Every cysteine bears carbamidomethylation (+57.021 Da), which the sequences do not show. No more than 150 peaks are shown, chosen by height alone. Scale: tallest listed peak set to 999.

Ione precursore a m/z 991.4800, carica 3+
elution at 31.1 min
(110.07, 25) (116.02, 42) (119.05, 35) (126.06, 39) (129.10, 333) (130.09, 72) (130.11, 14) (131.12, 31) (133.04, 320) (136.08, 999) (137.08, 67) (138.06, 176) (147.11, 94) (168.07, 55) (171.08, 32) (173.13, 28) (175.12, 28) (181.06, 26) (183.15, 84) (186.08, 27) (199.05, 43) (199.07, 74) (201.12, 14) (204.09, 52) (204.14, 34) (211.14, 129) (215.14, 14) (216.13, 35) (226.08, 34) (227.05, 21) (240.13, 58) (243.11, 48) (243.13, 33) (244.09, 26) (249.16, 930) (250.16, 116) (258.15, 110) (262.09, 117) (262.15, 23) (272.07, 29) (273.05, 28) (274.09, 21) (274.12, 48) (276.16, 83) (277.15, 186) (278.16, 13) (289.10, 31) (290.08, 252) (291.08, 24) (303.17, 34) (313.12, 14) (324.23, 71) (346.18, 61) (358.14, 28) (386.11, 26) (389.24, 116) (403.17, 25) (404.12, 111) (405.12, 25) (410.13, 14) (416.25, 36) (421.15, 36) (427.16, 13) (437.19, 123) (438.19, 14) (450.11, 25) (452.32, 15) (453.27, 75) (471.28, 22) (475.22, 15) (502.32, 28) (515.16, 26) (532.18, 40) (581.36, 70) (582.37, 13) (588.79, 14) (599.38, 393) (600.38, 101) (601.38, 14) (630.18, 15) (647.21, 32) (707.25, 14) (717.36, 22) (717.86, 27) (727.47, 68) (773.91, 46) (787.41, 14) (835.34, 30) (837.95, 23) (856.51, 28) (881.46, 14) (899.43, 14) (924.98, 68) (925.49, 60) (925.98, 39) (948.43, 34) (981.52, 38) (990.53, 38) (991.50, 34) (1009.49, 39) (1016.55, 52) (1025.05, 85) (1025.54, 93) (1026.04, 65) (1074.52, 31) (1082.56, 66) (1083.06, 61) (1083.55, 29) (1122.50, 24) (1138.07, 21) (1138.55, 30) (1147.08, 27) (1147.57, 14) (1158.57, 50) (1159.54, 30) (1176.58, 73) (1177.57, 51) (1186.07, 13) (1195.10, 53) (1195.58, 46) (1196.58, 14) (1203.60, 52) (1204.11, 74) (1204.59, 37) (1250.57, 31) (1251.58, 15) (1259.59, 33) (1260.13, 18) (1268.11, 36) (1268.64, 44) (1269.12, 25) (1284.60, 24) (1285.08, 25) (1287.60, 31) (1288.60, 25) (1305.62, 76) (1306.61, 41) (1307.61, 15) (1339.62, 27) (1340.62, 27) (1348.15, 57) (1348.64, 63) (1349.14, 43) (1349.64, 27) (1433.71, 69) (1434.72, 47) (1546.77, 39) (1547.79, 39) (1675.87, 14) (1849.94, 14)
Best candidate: YICENQDSISSKLKECCEKPLLEK via the M+1 peak (fairly confident)
Modified residues: only the fixed ones | Chemical formula: C125H207N33O44S3 | Calculated mass: 2970.4137 Da | Bond coverage: 20 of 23 | From protein: Albumin (ALB, P02768) | Protein positions: 287-310 | Species: Homo sapiens
Annotation:
m/z 147.11: y1
m/z 276.16: y2
m/z 389.24: y3
m/z 502.32: y4
m/z 599.38: y5
m/z 727.47: y6
m/z 856.51: y7
m/z 1016.55: y8
m/z 1176.58: y9
m/z 588.79: y9 2+
m/z 1305.62: y10
m/z 1433.71: y11
m/z 717.36: y11 2+
m/z 837.95: y13 2+
m/z 881.46: y14 2+
m/z 924.98: y15 2+
m/z 981.52: y16 2+
m/z 1025.05: y17 2+
m/z 1082.56: y18 2+
m/z 1203.60: y20 2+
m/z 1268.11: y21 2+
m/z 1348.15: y22 2+
m/z 277.15: b2
m/z 437.19: b3
m/z 129.10: y1-H2O
m/z 130.09: y1-NH3
m/z 258.15: y2-H2O
m/z 581.36: y5-H2O
m/z 1158.57: y9-H2O
m/z 1159.54: y9-NH3
m/z 1287.60: y10-H2O
m/z 1138.07: y19-NH3 2+
m/z 1195.10: y20-NH3 2+
m/z 249.16: a2
m/z 173.13: int. SI-CO
m/z 183.15: int. PL-CO
m/z 201.12: int. SI
m/z 211.14: int. PL
m/z 215.14: int. LE-CO
m/z 216.13: int. SK
m/z 226.08: int. EN-H2O
m/z 243.11: int. NQ
m/z 243.13: int. LE
m/z 244.09: int. EN
m/z 262.09: int. CE-CO
m/z 272.07: int. CE-H2O
m/z 274.12: int. IC
m/z 290.08: int. CE
m/z 303.17: int. SSK
m/z 324.23: int. PLL
m/z 358.14: int. NQD
m/z 386.11: int. CEN-H2O
m/z 404.12: int. CEN
m/z 416.25: int. ISSK
m/z 450.11: int. ECC
m/z 452.32: int. KPLL
m/z 453.27: int. PLLE
m/z 532.18: int. CENQ
m/z 133.04: immonium C(cam)
m/z 136.08: immonium Y
m/z 130.11: y1-H2O M+1
m/z 137.08: immonium Y M+1
m/z 250.16: a2 M+1
m/z 278.16: b2 M+1
m/z 291.08: int. CE M+1
m/z 438.19: b3 M+1
m/z 582.37: y5-H2O M+1
m/z 600.38: y5 M+1
m/z 601.38: y5 M+2
m/z 717.86: y11 2+ M+1
m/z 1025.54: y17 2+ M+1
m/z 1026.04: y17 2+ M+2
m/z 1083.06: y18 2+ M+1
m/z 1177.57: y9 M+1
m/z 1204.11: y20 2+ M+1
m/z 1288.60: y10-H2O M+1
m/z 1434.72: y11 M+1

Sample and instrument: The material is from Homo sapiens. Proteolysis was carried out with trypsin. The experiment used HCD for fragmentation.